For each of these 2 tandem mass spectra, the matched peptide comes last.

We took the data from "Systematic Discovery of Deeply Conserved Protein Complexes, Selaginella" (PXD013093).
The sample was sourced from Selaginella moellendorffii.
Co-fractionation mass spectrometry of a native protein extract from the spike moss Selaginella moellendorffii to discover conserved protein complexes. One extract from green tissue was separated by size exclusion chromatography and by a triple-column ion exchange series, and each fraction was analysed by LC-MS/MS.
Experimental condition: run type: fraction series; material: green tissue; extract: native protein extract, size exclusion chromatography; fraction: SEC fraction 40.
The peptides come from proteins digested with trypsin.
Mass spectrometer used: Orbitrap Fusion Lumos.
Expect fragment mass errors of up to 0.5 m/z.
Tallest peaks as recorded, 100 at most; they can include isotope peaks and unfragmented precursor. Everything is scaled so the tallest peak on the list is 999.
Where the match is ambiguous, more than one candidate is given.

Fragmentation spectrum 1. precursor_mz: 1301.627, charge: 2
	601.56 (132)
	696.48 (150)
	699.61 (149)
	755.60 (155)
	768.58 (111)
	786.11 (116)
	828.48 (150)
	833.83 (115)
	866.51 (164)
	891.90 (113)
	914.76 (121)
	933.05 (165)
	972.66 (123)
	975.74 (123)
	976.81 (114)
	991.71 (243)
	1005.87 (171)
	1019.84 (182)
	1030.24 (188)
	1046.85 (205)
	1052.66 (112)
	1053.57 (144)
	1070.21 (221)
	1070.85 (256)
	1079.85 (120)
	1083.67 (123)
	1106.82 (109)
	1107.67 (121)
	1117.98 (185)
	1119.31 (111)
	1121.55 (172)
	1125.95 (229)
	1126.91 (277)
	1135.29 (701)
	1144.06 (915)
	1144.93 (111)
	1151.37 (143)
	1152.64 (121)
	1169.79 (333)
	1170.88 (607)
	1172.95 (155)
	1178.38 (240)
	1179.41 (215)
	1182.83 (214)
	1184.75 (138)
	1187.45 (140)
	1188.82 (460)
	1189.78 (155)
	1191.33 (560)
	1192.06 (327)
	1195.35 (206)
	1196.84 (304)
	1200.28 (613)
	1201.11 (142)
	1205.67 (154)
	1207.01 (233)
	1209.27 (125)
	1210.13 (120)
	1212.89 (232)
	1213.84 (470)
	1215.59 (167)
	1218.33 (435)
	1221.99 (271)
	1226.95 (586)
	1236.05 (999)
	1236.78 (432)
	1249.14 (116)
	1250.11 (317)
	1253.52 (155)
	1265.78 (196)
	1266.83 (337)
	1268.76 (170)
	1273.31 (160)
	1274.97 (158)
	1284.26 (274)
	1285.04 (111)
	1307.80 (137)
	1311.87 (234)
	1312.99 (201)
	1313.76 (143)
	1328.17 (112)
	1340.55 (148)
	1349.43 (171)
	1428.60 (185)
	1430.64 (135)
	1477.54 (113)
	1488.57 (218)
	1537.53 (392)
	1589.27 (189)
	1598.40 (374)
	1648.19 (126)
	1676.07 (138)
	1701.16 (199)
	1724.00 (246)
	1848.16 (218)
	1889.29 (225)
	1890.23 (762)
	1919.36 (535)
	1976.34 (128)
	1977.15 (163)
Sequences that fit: {"TIEEAGIPHTYVSTNSFAGYFLAN": 0.99}
Measured neutral mass: 2601.239 Da
Peak annotations:
b22++ 1200.28
y19++ 1030.24
y7+ 755.60
b7-H2O+ 696.48
y11-NH3+ 1187.45

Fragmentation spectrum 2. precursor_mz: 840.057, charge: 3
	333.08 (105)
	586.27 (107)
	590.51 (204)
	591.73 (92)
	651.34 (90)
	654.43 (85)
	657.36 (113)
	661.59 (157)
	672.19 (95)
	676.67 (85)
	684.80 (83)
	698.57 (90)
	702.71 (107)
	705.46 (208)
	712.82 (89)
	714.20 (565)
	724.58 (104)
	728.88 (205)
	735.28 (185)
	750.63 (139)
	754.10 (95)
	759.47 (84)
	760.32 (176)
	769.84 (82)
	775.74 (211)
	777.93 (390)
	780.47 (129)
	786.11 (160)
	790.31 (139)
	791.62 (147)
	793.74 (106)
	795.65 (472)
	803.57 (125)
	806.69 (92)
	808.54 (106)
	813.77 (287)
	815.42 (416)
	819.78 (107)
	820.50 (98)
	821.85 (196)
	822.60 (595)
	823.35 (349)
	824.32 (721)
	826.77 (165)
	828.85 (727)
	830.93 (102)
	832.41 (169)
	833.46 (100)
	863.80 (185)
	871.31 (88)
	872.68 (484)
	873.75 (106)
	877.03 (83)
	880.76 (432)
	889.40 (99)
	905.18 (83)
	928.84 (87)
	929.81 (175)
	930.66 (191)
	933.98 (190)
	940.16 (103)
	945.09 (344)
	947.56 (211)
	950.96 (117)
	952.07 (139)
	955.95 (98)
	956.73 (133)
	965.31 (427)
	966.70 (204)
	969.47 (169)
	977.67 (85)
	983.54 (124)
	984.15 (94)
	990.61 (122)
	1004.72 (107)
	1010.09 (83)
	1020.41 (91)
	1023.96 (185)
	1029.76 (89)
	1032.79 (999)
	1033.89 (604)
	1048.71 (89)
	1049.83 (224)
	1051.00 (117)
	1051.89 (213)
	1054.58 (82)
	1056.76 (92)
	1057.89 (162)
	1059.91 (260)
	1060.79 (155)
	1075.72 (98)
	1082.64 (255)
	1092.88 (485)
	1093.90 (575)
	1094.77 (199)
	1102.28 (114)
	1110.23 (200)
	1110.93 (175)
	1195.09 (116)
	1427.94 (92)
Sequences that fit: {"DALTTEQLGYSYQDTGNAWASAR": 0.99}
Measured neutral mass: 2517.149 Da
Peak annotations:
y15++ 824.32
b20++ 1093.90
y13++ 714.20
b10+ 1092.88
b8+ or b16++ 872.68
y14++ 795.65
y16++ 880.76
b18++ 965.31
y19++ 1059.91
y7+ 775.74
y5+ or b11++ 590.51
y20++ 1110.23
b9+ or b17++ 929.81
y6+ 661.59
b14++ 793.74
b10-NH3+ 1075.72
b12++ 672.19
y10+ 1048.71